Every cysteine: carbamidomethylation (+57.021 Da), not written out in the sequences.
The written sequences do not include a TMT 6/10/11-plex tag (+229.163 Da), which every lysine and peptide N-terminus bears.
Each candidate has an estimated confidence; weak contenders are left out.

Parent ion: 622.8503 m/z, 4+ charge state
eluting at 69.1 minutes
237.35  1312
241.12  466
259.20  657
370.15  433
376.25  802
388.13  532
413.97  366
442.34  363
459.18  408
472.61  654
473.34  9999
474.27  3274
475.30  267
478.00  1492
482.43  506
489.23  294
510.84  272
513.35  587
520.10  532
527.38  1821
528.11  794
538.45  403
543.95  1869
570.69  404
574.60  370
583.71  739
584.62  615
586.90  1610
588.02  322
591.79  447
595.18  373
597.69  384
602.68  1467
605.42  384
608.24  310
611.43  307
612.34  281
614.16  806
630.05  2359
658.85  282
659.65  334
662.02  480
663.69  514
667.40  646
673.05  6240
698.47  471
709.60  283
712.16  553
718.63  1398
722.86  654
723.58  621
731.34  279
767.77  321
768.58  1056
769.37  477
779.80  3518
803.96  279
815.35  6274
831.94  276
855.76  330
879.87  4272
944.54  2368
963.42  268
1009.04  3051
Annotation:
376.25: y(1) +K
473.34: y(2) +P
237.35: y(2) 2+
602.68: y(3) +E
731.34: y(4) +E
662.02: y(9) 2+
718.63: y(10) 2+ +L
831.94: y(12) 2+ +QV
442.34: b(2) +LV
513.35: b(3) +A
698.47: b(5) +GQ
478.00: b(7) 2+ +QQ
527.38: b(8) 2+ +V
879.87: b(14) 2+
474.27: y(2) M+1
Sequence: LVAGQQQVLQQLAEEEPK with a sodium ion in place of a proton (+21.982 Da) (unlocalised), probability 90%
Protein match: 1-phosphatidylinositol 4,5-bisphosphate phosphodiesterase beta-3 (PLCB3, Q01970)

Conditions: Taxonomy: Homo sapiens. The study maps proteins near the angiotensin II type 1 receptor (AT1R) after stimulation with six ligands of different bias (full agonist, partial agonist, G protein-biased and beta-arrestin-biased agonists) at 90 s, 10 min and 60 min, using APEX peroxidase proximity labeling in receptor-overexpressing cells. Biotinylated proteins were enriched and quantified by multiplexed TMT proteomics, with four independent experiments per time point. enzyme=trypsin. These are CID spectra. MS2 resolution: low (0.5 m/z tolerance).